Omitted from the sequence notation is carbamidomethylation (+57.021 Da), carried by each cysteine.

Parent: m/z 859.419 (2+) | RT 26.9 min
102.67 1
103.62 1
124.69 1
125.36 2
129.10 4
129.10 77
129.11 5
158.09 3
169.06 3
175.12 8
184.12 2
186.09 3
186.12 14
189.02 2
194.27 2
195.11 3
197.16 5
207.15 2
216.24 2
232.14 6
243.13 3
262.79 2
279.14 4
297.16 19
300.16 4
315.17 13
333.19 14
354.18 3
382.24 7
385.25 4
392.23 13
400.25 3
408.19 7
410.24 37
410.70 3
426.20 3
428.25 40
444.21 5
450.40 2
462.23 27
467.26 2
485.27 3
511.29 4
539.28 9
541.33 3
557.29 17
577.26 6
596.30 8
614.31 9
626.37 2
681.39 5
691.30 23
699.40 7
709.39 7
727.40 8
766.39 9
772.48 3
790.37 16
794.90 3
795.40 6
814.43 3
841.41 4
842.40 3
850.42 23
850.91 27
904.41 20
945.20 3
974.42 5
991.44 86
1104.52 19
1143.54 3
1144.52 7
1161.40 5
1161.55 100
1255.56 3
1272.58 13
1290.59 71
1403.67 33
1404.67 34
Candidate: EGKLEGISNVNDETGR
Conf.: secure, 99%
Could also be: none
Mods: none
Matched intensity: 78%
Bonds covered: 15 of 15
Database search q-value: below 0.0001
Peak labels: 158.09: y1-17, 169.06: b2-18, 175.12: y1, 186.12: int GK, 232.14: y2, 243.13: int LE, 297.16: b3-18, 300.16: int LEG, 315.17: b3, 333.19: y3, 400.25: a4, 410.24: b4-18, 428.25: b4, 462.23: y4, 539.28: b5-18, 557.29: b5, 577.26: y5, 596.30: b6-18, 614.31: b6, 691.30: y6, 699.40: a7, 709.39: b7-18, 727.40: b7, 766.39: y14^2, 790.37: y7, 794.90: y15^2, 814.43: b8, 850.42: precursor-18^2, 850.91: precursor-18^2 isotope, 904.41: y8, 974.42: y9-17, 991.44: y9, 1104.52: y10, 1143.54: y11-18, 1144.52: y11-17, 1161.55: y11, 1272.58: y12-18, 1290.59: y12, 1403.67: y13, 1404.67: y13 isotope

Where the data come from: The sample analysed here came from Prevotella intermedia ATCC 25611 = DSM 20706. Experimental condition: strain: ATCC 25611. The protease used was trypsin. Mass spectrometer used: Orbitrap Fusion Lumos.